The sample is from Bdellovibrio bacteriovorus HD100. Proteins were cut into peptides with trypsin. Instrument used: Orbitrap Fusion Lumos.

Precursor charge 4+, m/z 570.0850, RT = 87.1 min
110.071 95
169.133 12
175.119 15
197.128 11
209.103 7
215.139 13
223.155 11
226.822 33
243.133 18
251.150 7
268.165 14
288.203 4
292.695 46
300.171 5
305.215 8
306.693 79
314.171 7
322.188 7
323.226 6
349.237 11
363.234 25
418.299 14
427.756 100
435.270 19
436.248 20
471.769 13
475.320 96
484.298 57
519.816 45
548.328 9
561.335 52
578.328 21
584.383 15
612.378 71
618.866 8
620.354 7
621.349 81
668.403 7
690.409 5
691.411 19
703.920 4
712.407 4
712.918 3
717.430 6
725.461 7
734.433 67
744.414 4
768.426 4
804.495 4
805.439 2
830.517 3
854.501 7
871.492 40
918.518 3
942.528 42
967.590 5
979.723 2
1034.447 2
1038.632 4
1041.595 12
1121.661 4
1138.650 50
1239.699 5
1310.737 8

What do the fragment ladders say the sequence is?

Precursor m/z = 570.0850, charge = 4+, neutral mass = 2276.311 Da.

y series | from C-terminus | start H2O + H+ (19.018):
y1 175.119: +156.101 = R
y2 288.203: +113.084 = L/I
y3 435.270: +147.067 = F
y4 621.349: +186.079 = W
y5 734.433: +113.084 = L/I
y6 871.492: +137.059 = H
y7 942.528: +71.036 = A
y8 1041.595: +99.067 = V
y9 1138.650: +97.055 = P
y10 1239.699: +101.049 = T
y11 1310.737: +71.038 = A
Delta mass, final y ion to intact peptide (MH+): 966.58 = a gap, left open

b ions in order from the N-terminus, measured from a proton (1.007):
b1 418.299: +417.292 = L/I with the terminal +304.21
b2 475.320: +57.021 = G
b3 612.378: +137.058 = H
b4 725.461: +113.083 = L/I
b5 854.501: +129.040 = E
b6 967.590: +113.089 = L/I
b7 1038.632: +71.042 = A

The matching peptide is (+304.21)-LGHIELATPVAHIWFLR; 2276.312 Da is its calculated mass. Caveat: nothing in these steps tells L from I.

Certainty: very high, 99%
Annotated peaks:
- 110.071: imm(H)
- 169.133: internal-PV-CO
- 175.119: y1+
- 197.128: internal-PV
- 209.103: internal-AH
- 215.139: internal-IE-CO
- 223.155: internal-HI-CO
- 243.133: internal-IE
- 251.150: internal-HI
- 268.165: internal-PVA
- 288.203: y2+
- 300.171: internal-IW
- 305.215: intact tag
- 306.693: b3++
- 314.171: internal-ELA
- 322.188: internal-AHI
- 363.234: b4++
- 418.299: b1+
- 427.756: b5++
- 435.270: y3+
- 436.248: y6++
- 471.769: y7++
- 475.320: b2+
- 484.298: b6++
- 519.816: b7++
- 561.335: b8-H2O++
- 584.383: a3+
- 612.378: b3+
- 618.866: b9++
- 620.354: y10++
- 621.349: y4+
- 668.403: b10++
- 703.920: b11++
- 712.407: y12++
- 725.461: b4+
- 734.433: y5+
- 768.426: y13-NH3++
- 854.501: b5+
- 871.492: y6+
- 942.528: y7+
- 967.590: b6+
- 1038.632: b7+
- 1041.595: y8+
- 1121.661: b8-H2O+
- 1138.650: y9+
- 1239.699: y10+
- 1310.737: y11+